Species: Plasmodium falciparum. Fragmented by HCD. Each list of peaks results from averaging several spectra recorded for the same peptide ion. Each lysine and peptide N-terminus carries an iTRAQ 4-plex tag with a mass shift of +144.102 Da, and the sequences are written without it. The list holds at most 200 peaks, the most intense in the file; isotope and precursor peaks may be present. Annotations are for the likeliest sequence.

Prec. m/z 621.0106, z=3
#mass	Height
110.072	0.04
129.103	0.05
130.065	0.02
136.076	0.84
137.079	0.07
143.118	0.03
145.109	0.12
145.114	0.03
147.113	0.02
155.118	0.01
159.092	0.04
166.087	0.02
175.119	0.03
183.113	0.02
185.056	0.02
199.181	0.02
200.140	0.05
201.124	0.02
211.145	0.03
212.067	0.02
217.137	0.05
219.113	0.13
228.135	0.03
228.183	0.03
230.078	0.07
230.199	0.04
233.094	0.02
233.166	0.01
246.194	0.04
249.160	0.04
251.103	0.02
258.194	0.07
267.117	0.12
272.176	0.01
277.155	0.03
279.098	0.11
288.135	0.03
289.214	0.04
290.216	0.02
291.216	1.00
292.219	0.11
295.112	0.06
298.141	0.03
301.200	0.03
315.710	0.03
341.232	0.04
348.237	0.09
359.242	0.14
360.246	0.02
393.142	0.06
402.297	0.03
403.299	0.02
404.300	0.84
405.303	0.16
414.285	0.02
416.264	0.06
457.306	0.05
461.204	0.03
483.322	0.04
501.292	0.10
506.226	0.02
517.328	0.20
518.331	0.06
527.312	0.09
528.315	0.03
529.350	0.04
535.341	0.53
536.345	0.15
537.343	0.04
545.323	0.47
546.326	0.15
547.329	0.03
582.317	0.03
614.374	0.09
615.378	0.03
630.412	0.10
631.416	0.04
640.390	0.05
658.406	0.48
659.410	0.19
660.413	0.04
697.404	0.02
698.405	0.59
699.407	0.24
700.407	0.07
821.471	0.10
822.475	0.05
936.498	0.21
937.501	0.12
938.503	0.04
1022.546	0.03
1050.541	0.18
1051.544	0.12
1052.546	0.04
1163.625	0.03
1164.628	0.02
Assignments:
136.076 Imm-Y
137.079 Imm-Y iso1
145.109 tag ion
159.092 Imm-W
200.140 internal NI-CO
228.135 internal NI
230.078 internal DN
230.199 a1
249.160 internal IY-CO
251.103 internal YD-CO
258.194 b1
267.117 internal YM-CO
277.155 internal IY
279.098 internal YD
288.135 internal TW
291.216 y1
292.219 y1 iso1
295.112 internal YM
341.232 b2-H2O
359.242 b2
360.246 b2 iso1
393.142 internal YDN
404.300 y2
405.303 y2 iso1
506.226 internal IYDN
517.328 a3
518.331 a3 iso1
527.312 b3-H2O
528.315 b3-H2O iso1
535.341 y3
536.345 y3 iso1
537.343 y3 iso2
545.323 b3
546.326 b3 iso1
547.329 b3 iso2
630.412 a4
631.416 a4 iso1
640.390 b4-H2O
658.406 b4
659.410 b4 iso1
660.413 b4 iso2
698.405 y4
699.407 y4 iso1
700.407 y4 iso2
821.471 b5
822.475 b5 iso1
936.498 b6
937.501 b6 iso1
938.503 b6 iso2
1022.546 y7-H2O
1050.541 b7
1051.544 b7 iso1
1052.546 b7 iso2
1163.625 b8
1164.628 b8 iso1
ID: LTWIYDNIYMIK
Confidence: very high
Alternatives: nothing close
Mods: only the fixed ones
Chemical formula: C84[13C]6H137N17[15N]2O21S
Calculated monoisotopic mass: 1860.0099 Da
Intensity explained: 85%